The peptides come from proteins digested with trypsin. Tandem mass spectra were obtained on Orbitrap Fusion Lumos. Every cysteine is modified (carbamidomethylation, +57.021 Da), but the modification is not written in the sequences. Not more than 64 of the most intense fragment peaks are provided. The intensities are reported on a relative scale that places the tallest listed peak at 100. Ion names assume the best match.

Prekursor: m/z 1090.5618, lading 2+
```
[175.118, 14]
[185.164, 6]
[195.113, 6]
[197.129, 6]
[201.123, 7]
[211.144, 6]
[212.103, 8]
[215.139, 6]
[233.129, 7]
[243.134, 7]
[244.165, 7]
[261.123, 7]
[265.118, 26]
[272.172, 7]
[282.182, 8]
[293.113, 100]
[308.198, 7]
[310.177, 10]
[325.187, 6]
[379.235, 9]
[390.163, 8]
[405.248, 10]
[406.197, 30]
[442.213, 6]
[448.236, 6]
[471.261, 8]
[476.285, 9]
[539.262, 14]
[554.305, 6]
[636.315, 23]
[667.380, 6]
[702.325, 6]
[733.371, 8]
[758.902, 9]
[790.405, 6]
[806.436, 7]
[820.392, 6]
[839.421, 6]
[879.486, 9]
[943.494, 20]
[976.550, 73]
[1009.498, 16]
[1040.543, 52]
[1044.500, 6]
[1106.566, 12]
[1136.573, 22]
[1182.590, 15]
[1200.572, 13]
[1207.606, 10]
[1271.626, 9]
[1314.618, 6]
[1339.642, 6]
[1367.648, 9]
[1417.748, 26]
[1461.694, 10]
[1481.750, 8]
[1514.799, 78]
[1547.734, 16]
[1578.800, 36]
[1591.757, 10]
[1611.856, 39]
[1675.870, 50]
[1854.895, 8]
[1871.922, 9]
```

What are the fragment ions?
a2 265.118 | int. PLA 282.182 | b2 293.113 | int. PPL 308.198 | y2 310.177 | int. PPLA 379.235 | y3-H2O 405.248 | b3 406.197 | int. PLAC 442.213 | int. PPLY 471.261 | int. PPPLA 476.285 | int. PPLAC 539.262 | y10 2+ 636.315 | y5 733.371 | y7 943.494 | y8-CH4SO 976.550 | y8 1040.543 | y9 1200.572 | y10 1271.626 | y11-NH3 1367.648 | y12-CH4SO 1417.748 | y12 1481.750 | y13-CH4SO 1514.799 | y13 1578.800 | y14-CH4SO 1611.856 | y14 1675.870

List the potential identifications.
YELVPPPLACPPLYM[Oxidation]LYK
Chance of being right: 99%